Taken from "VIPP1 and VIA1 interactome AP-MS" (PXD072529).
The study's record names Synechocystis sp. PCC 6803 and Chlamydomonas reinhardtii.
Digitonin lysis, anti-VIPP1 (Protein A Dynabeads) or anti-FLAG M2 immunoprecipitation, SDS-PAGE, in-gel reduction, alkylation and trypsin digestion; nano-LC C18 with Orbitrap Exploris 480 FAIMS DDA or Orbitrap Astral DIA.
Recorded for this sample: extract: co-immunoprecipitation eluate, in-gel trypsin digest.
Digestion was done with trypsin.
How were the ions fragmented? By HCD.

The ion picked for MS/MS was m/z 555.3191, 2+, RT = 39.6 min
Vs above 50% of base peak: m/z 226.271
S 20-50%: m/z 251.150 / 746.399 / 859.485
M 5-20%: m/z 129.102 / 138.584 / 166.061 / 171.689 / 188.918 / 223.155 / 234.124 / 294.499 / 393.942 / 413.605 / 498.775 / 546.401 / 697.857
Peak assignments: 251.150 b2; 859.485 y8; 746.399 y7; 223.155 a2; 129.102 y1-H2O; 498.775 y9++
Proposed peptide: LHISELQAAK
Match confidence: 0.90
Formula: C49H84N14O15
Source protein: Uncharacterized protein (CHLRE_13g576400v5, A8HT91)
Residues: 331-340
Species: Chlamydomonas reinhardtii